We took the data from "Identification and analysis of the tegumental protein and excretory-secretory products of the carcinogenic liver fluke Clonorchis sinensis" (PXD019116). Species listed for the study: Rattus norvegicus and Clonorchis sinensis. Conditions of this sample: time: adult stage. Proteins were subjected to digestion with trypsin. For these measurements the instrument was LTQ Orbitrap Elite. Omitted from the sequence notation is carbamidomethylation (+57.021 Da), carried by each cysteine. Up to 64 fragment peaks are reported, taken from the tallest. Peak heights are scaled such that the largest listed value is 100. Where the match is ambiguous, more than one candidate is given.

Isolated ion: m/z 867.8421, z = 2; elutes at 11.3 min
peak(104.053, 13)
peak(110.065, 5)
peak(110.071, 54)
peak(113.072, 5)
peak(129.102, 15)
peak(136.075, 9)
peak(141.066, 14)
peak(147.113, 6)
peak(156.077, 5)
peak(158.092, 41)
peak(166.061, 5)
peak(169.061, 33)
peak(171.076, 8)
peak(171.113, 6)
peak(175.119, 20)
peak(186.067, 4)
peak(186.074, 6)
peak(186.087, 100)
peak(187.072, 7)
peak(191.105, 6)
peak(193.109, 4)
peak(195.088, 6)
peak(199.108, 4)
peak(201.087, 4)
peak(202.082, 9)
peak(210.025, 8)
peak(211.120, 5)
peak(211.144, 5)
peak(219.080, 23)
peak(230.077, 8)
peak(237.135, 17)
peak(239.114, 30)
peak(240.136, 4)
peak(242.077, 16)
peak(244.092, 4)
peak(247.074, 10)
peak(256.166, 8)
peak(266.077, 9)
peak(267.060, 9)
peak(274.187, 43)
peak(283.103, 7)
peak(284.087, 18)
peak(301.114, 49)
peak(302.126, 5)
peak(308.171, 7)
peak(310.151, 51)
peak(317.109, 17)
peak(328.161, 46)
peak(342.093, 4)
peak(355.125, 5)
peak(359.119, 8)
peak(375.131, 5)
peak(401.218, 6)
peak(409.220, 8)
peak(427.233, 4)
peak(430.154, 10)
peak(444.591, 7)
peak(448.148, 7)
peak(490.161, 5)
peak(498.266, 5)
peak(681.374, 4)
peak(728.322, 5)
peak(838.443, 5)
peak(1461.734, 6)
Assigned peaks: 191.105 y2 +TA; 328.161 y3 +H; 427.233 y4 +V; 498.266 y5 +A; 728.322 y7 +DD; 186.087 b2 +NA; 301.114 b3 +D; 310.151 y3-H2O; 409.220 y4-H2O; 169.061 b2-NH3; 283.103 b3-H2O; 284.087 b3-NH3; 158.092 a2; 171.113 internal AV; 187.072 internal AD; 202.082 internal SN; 211.120 internal HT-CO; 219.080 internal MS; 230.077 internal ND; 237.135 internal VH; 239.114 internal HT; 244.092 internal QD; 247.074 internal DM; 308.171 internal AVH; 317.109 internal SND; 359.119 internal QDD; 375.131 internal DMQ; 430.154 internal QDDA; 448.148 internal DMSN; 490.161 internal DMQD; 104.053 M immonium; 110.071 H immonium
Best candidate: NADMSNDMQDDAVHTA, probability 90%
Modified residues: none
Chemical formula: C66H103N21O30S2
Calculated mass: 1733.6621 Da
Matched intensity: 70%
Protein match: Dynein light chain (CLF_108369, G7YRK2)
Species: Clonorchis sinensis
Peptide ends: one end was not made by the enzyme